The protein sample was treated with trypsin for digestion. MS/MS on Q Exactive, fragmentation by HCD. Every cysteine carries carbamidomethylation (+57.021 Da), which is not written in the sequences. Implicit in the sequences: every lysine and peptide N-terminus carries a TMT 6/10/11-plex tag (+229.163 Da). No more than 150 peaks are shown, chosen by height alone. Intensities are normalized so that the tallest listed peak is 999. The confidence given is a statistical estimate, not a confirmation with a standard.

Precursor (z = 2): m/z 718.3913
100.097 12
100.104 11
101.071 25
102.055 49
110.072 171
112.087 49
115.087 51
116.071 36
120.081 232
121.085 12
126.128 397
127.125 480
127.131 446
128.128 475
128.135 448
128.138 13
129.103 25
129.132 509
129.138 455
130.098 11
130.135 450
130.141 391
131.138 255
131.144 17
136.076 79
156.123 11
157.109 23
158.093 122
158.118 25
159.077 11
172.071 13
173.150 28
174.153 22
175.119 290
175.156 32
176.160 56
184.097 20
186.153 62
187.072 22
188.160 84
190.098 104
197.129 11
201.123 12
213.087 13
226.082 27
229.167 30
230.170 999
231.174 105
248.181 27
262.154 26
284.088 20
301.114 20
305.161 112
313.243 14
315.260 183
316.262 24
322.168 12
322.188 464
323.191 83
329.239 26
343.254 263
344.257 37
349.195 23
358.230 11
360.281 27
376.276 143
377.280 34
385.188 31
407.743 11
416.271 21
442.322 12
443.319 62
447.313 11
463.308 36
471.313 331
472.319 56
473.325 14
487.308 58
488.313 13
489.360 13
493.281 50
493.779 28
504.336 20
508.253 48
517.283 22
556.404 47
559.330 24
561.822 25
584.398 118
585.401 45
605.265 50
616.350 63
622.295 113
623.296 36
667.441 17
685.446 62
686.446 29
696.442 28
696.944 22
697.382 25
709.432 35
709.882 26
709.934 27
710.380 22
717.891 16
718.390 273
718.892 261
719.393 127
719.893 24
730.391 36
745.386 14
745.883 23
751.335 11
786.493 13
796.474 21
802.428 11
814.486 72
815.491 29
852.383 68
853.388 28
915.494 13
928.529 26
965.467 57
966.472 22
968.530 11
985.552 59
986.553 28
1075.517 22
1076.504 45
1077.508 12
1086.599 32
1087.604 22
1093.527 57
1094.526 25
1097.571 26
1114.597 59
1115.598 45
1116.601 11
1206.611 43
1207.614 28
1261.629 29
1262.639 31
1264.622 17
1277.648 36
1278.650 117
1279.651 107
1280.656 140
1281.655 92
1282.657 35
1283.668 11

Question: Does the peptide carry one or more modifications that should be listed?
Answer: No modifications to list.

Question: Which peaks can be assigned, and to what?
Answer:
Imm-Q	101.07
Imm-E	102.06
Imm-R-17	112.09
Imm-F	120.08
Imm-F isotope	121.09
tag reporter	126.13
tag reporter	127.13
tag reporter	127.13
tag reporter	128.13
tag reporter	128.14
tag reporter	128.14
tag reporter	129.13
tag reporter	129.14
tag reporter	130.14
tag reporter	130.14
tag reporter	131.14
tag reporter	131.14
y1-18	157.11
y1-17	158.09
int(GE-28)	159.08
int(NG)	172.07
y1	175.12
int(GE)	187.07
tag ion	230.17
tag ion isotope	231.17
int(ENG)	301.11
y2-17	305.16
a1	315.26
a1 isotope	316.26
y2	322.19
y2 isotope	323.19
b1	343.25
b1 isotope	344.26
a2	443.32
b2	471.31
b2 isotope	472.32
b2 2nd isotope	473.33
y4	508.25
a3	556.40
b3	584.40
b3 isotope	585.40
y5-17	605.27
y5	622.30
y5 isotope	623.30
b4-18	667.44
b4	685.45
b4 isotope	686.45
p-17^2+	709.88
p-17^2+ isotope	710.38
p^2+	718.39
p^2+ isotope	718.89
p^2+ 2nd isotope	719.39
p^2+ 3rd isotope	719.89
y6	751.34
a5	786.49
b5-18	796.47
b5	814.49
b5 isotope	815.49
y7	852.38
y7 isotope	853.39
b6	928.53
y8	965.47
y8 isotope	966.47
b7-17	968.53
b7	985.55
b7 isotope	986.55
y9-18	1075.52
y9-17	1076.50
y9-17 isotope	1077.51
a8	1086.60
a8 isotope	1087.60
y9	1093.53
y9 isotope	1094.53
b8-17	1097.57
b8	1114.60
b8 isotope	1115.60
b8 2nd isotope	1116.60

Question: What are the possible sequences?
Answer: LQITENGEFR [very high]

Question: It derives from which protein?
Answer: Disabled homolog 2-interacting protein (Dab2ip, Q3UHC7), residues 1175 to 1184; the same sequence is also encoded elsewhere (other genes: 1).

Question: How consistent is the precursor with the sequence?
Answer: Error in ppm: +0.7 (calculated m/z 718.3908).

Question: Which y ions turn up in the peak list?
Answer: y1, y2, y4, y5, y6, y7, y8 and y9.

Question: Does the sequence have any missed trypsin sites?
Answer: It has none.